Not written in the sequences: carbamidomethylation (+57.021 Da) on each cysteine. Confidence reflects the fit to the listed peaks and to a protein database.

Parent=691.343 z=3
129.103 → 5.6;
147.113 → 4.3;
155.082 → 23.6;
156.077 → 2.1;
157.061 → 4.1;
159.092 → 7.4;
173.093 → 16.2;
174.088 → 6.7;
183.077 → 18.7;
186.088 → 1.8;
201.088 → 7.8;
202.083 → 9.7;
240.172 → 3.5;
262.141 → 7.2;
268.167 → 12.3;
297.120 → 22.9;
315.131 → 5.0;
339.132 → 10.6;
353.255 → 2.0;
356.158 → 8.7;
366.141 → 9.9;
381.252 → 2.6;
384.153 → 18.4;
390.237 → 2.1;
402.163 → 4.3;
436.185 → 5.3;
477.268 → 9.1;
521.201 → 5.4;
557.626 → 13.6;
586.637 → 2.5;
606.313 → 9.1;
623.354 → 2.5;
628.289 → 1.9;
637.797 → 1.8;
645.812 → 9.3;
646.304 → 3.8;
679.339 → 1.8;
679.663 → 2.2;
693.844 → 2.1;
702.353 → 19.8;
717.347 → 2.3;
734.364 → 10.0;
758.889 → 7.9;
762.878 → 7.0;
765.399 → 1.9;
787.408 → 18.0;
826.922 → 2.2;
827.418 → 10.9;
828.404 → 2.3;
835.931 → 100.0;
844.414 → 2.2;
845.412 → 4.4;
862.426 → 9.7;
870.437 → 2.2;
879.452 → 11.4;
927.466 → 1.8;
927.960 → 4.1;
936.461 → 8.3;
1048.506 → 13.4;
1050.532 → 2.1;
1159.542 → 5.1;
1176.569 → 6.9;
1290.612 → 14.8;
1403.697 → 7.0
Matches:
  EANSPGIINQWQQESKDK | 99%
PTMs: none | Chemical formula: C88H138N26O32 | Monoisotopic mass: 2070.9970 Da | Bond coverage: 16 of 17 | Protein match: Protein Smaug homolog 1 (SAMD4A, Q9UPU9) | Species: Homo sapiens | Residues whose order the peaks leave open: E1-A2
Identified fragments: 147.11: y(1); 262.14: y(2); 390.24: y(3); 477.27: y(4); 606.31: y(5); 734.36: y(6); 862.43: y(7); 1048.51: y(8); 1176.57: y(9); 1290.61: y(10); 645.81: y(10)²⁺; 1403.70: y(11); 702.35: y(11)²⁺; 758.89: y(12)²⁺; 787.41: y(13)²⁺; 835.93: y(14)²⁺; 879.45: y(15)²⁺; 586.64: y(15)³⁺; 936.46: y(16)²⁺; 201.09: b(2); 315.13: b(3); 402.16: b(4); 129.10: y(1)-H2O; 717.35: y(6)-NH3; 844.41: y(7)-H2O; 845.41: y(7)-NH3; 1159.54: y(9)-NH3; 693.84: y(11)-NH3²⁺; 826.92: y(14)-H2O²⁺; 827.42: y(14)-NH3²⁺; 870.44: y(15)-H2O²⁺; 927.47: y(16)-H2O²⁺; 927.96: y(16)-NH3²⁺; 183.08: b(2)-H2O; 297.12: b(3)-H2O; 384.15: b(4)-H2O; 173.09: a(2); 155.08: internal PG; 174.09: internal NS-CO; 186.09: internal AN; 202.08: internal NS; 268.17: internal PGI; 356.16: internal NSPG; 381.25: internal PGII; 623.35: internal PGIINQ; 159.09: immonium W

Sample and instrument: Species of origin: Homo sapiens. enzyme=trypsin. Note that fragmentation was by HCD.